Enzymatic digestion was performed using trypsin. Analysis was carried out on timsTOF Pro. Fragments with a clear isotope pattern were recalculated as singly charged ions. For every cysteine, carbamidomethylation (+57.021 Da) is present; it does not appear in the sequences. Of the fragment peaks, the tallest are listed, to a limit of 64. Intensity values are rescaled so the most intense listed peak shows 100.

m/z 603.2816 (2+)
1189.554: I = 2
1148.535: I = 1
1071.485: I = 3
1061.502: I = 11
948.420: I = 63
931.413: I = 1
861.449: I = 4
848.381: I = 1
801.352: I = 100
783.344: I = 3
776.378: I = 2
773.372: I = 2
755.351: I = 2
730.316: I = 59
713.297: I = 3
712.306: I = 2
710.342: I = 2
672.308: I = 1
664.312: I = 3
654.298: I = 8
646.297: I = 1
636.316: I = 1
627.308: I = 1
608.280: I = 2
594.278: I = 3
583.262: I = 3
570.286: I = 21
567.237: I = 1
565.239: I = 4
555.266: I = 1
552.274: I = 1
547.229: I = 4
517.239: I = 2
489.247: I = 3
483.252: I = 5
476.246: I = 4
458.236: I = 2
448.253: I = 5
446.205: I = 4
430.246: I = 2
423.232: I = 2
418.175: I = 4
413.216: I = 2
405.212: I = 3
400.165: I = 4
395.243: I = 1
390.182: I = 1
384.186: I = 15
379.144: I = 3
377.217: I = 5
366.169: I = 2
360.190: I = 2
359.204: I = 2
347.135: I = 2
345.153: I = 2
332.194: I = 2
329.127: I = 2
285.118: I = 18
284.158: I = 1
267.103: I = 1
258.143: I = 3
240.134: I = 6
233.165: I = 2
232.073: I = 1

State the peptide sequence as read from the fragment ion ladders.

A neutral mass of 1204.549 Da follows from the precursor at m/z 603.2816 with charge 2+.

Series: y; read from: C-terminus; start: water plus a proton (19.018):
y2 285.118: +266.100 = possibly E + H
y3 384.186: +99.068 = V
y4 483.252: +99.066 = V
y5 570.286: +87.034 = S
y6 730.316: +160.030 = C(+57.02)
y7 801.352: +71.036 = A
y8 948.420: +147.068 = F
y9 1061.502: +113.082 = L/I
y10 1148.535: +87.033 = S
Gap between the last y ion and the whole peptide (MH+): 57.02 = G

b series, N-terminal residue first, counted from a proton (1.007):
b 258.143: +257.136 = possibly A + W, or E + K, or R + T
b 405.212: +147.069 = F
b 476.246: +71.034 = A

Reading, N- to C-terminus: GSLFACSVV[gap 266.100] (unresolved stretches are given as masses). I and L are not distinguished.

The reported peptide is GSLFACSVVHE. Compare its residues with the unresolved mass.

266.100 = HE (calculated 266.102)
Whole peptide: calculated 1204.555 Da, measured 1204.549.

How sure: almost certain
Fragment ions: 232.07 is internal AC, 240.13 is b3-H2O+, 258.14 is b3+, 285.12 is y2+, 329.13 is internal CSV-H2O, 332.19 is internal LFA, 347.14 is internal CSV, 377.22 is a4+, 379.14 is internal FAC, 384.19 is y3+, 405.21 is b4+, 418.18 is internal ACSV, 423.23 is internal SVVH, 446.21 is internal CSVV, 448.25 is a5+, 458.24 is b5-H2O+, 476.25 is b5+, 483.25 is y4+, 552.27 is y5-H2O+, 570.29 is y5+, 594.28 is p-H2O++, 712.31 is y6-H2O+, 730.32 is y6+, 783.34 is y7-H2O+, 801.35 is y7+, 948.42 is y8+, 1061.50 is y9+, 1148.54 is y10+